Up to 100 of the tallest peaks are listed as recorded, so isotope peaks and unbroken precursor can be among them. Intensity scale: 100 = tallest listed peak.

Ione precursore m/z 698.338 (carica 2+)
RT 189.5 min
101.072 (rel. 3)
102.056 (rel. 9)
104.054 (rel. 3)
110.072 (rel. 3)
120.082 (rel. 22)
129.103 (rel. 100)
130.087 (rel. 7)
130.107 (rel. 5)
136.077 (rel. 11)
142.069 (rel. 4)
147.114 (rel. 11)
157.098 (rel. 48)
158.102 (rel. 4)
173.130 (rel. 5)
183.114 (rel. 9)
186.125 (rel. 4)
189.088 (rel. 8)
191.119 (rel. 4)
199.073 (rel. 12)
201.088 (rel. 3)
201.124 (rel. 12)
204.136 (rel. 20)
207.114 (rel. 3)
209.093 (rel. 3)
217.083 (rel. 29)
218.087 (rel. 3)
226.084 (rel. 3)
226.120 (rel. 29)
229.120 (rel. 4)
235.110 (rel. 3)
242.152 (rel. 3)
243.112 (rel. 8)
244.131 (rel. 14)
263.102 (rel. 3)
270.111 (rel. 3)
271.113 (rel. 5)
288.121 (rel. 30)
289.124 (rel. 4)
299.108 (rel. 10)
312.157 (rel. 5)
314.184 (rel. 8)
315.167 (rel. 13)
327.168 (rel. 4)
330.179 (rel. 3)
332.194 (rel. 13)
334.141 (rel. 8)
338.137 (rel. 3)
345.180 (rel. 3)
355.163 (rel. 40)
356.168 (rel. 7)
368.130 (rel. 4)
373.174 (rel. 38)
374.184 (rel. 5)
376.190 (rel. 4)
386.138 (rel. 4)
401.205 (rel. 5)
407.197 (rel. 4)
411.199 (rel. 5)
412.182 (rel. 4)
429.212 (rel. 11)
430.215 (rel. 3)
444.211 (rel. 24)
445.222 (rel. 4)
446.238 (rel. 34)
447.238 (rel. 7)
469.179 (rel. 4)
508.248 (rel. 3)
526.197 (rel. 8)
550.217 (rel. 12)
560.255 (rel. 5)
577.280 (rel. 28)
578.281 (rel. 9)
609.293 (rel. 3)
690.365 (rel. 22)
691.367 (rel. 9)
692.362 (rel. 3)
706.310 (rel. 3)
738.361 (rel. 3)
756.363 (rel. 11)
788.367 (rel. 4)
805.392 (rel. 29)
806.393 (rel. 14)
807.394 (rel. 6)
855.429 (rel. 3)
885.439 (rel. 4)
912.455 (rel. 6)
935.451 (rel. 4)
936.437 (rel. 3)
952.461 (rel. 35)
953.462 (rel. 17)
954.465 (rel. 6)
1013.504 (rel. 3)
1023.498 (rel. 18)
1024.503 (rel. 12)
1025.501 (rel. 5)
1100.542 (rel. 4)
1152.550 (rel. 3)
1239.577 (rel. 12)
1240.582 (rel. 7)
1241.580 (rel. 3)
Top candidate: [Carbamyl]-ISEAFDLMNQGK
Reliability: 99%
Calculated mass: 1394.6500 Da; Share of listed intensity explained: 82%; Bonds covered: 11 of 11; From protein: All-trans-retinol dehydrogenase [NAD(+)] ADH4 (ADH4, P08319); Protein positions: 361-372; Taxon: Homo sapiens; Precursor neutral mass: 1394.661 Da
Matched peaks: 101.072 (immonium Q) | 102.056 (immonium E) | 104.054 (immonium M) | 120.082 (immonium F) | 129.103 (a1) | 130.087 (y1-NH3) | 130.107 (a1 isotope) | 147.114 (y1) | 157.098 (b1) | 158.102 (b1 isotope) | 186.125 (y2-H2O) | 189.088 (internal SE-CO) | 199.073 (internal SE-H2O) | 201.088 (internal EA) | 201.124 (internal DL-CO) | 204.136 (y2) | 217.083 (internal SE) | 218.087 (internal SE isotope) | 226.120 (b2-H2O) | 229.120 (internal DL) | 235.110 (internal FD-CO) | 243.112 (internal NQ) | 244.131 (b2) | 263.102 (internal FD) | 270.111 (internal SEA-H2O) | 288.121 (internal SEA) | 289.124 (internal SEA isotope) | 314.184 (y3-H2O) | 315.167 (y3-NH3) | 332.194 (y3) | 334.141 (internal AFD) | 345.180 (a3) | 355.163 (b3-H2O) | 356.168 (b3-H2O isotope) | 373.174 (b3) | 376.190 (internal FDL) | 429.212 (y4-NH3) | 430.215 (y4-NH3 isotope) | 444.211 (b4) | 446.238 (y4) | 447.238 (y4 isotope) | 560.255 (y5-NH3) | 577.280 (y5) | 578.281 (y5 isotope) | 690.365 (y6) | 691.367 (y6 isotope) | 706.310 (b6) | 788.367 (y7-NH3) | 805.392 (y7) | 806.393 (y7 isotope) | 807.394 (y7 2nd isotope) | 952.461 (y8) | 953.462 (y8 isotope) | 954.465 (y8 2nd isotope) | 1023.498 (y9) | 1024.503 (y9 isotope) | 1025.501 (y9 2nd isotope) | 1152.550 (y10) | 1239.577 (y11) | 1240.582 (y11 isotope) | 1241.580 (y11 2nd isotope)

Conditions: The sample derives from Homo sapiens. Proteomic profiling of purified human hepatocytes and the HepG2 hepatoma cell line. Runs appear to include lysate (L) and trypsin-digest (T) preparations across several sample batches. The sample: method: Q Exactive, LC-MS/MS. The protease used was trypsin. Dissociation method: HCD.